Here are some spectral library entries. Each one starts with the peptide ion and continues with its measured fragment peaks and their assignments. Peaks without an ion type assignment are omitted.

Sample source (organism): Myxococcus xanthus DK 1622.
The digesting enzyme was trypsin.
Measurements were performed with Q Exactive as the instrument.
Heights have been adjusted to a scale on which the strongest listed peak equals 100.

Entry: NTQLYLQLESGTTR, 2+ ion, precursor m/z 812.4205
• 136.0757 = 14 <imm(Y)>
• 175.1190 = 20 <y1>
• 188.1028 = 15 <a2>
• 198.0874 = 10 <b2-H2O>
• 212.1027 = 7 <TQ-H2O internal>
• 214.1552 = 6 <QL-CO internal>
• 216.0978 = 21 <b2>
• 230.1139 = 11 <TQ internal>
• 242.1503 = 19 <QL internal>
• 276.1658 = 6 <y2>
• 277.1546 = 6 <LY internal>
• 326.1452 = 25 <b3-H2O>
• 327.1301 = 10 <b3-NH3>
• 343.1975 = 6 <TQL internal>
• 344.1565 = 52 <b3>
• 377.2165 = 3 <y3>
• 405.2133 = 10 <QLY internal>
• 434.2384 = 10 <y4>
• 439.2302 = 6 <b4-H2O>
• 440.2136 = 9 <b4-NH3>
• 457.2409 = 30 <b4>
• 521.2674 = 33 <y5>
• 603.2831 = 6 <b5-NH3>
• 620.3044 = 8 <b5>
• 650.3112 = 33 <y6>
• 695.8666 = 8 <y12-H2O++>
• 716.3625 = 6 <b6-NH3>
• 763.3936 = 46 <y7>
• 873.4465 = 7 <y8-H2O>
• 874.4269 = 11 <y8-NH3>
• 891.4518 = 54 <y8>
• 1004.5363 = 74 <y9>
• 1150.5667 = 6 <y10-NH3>
• 1167.5985 = 100 <y10>
• 1280.6862 = 54 <y11>
• 1408.7362 = 14 <y12>
Chance of being right: 0.99

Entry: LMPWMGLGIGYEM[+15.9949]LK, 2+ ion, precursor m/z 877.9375
• 129.1024 = 66 <y1-H2O>
• 130.0863 = 9 <y1-NH3>
• 136.0755 = 48 <imm(Y)>
• 147.1130 = 28 <y1>
• 159.0914 = 41 <imm(W)>
• 217.1369 = 100 <a2>
• 228.1340 = 18 <GLG internal>
• 245.1315 = 67 <b2>
• 260.1966 = 19 <y2>
• 407.2302 = 19 <y3>
• 415.1794 = 45 <MPW internal>
• 472.2005 = 33 <PWMG internal>
• 536.2736 = 15 <y4>
• 585.2863 = 22 <PWMGL internal>
• 692.3624 = 31 <y6-CH4SO>
• 699.3409 = 8 <y5>
• 755.8763 = 38 <y13++>
• 756.3638 = 89 <y6>
• 862.4674 = 41 <y8-CH4SO>
• 869.4481 = 24 <y7>
• 926.4614 = 78 <y8>
• 1032.5750 = 48 <y10-CH4SO>
• 1039.5455 = 22 <y9>
• 1096.5691 = 72 <y10>
• 1163.6102 = 51 <y11-CH4SO>
• 1227.6086 = 73 <y11>
• 1349.6921 = 8 <y12-CH4SO>
• 1413.6959 = 8 <y12>
• 1510.7418 = 17 <y13>
• 1511.7428 = 18 <y13 isotope>
Chance of being right: 0.99